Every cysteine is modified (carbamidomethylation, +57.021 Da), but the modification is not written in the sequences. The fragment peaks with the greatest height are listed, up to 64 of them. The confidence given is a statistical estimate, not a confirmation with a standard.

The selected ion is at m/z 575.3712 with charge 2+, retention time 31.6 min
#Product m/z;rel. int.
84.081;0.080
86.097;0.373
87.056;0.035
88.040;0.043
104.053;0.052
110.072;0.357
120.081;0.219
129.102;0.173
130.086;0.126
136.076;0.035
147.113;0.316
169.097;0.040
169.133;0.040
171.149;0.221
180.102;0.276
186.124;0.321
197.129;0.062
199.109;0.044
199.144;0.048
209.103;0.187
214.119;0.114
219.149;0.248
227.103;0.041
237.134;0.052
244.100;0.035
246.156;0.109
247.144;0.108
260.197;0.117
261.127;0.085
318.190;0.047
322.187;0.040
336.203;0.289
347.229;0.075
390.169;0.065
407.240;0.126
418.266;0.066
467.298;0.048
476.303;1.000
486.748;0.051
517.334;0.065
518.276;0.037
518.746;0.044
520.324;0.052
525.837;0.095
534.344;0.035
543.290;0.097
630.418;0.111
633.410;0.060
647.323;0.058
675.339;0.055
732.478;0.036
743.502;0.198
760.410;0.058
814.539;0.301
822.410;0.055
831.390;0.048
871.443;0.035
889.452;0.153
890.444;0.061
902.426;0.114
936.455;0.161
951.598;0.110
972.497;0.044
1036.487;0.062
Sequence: VVHAILVASLK
Reliability: 0.99
Modifications: none | Elemental formula: C54H96N14O13 | Monoisotopic mass: 1148.7281 Da | Mass error: -0.2 ppm | Intensity explained: 60% | Backbone bonds with an ion: 10 of 10 | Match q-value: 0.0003 | Protein match: Peroxidase (PSYICH_LOCUS11006, A0A9P0GCZ4)
Matched peaks:
y9++	476.303
immonium L/I	86.097
immonium H	110.072
y1	147.113
y8	814.539
b3	336.203
a2	171.149
y7	743.502
int(HA)	209.103
y1-H2O	129.102
y1-NH3	130.086
b4	407.240
y2	260.197
y6	630.418
y9	951.598
y10++	525.837
immonium K-NH3	84.081
y3	347.229
y4	418.266
y5	517.334
b6	633.410
b5	520.324
int(VH)	237.134
b2	199.144
y9-H2O++	467.298
b3-H2O	318.190
int(HAI)	322.187
b7	732.478
Probable co-eluting peptide: IM(+15.99)ELEEELK [z=2] - b2 261.127, b3 390.169, y5 647.323, y6 760.410, y7 889.452, y8 1036.487

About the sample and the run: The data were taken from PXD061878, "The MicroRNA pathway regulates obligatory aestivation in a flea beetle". The sample was taken from Psylliodes chrysocephalus. Experimental condition: material: whole body, adult females (pool of 4). Protease for the digest: trypsin. These are HCD spectra acquired on Q Exactive.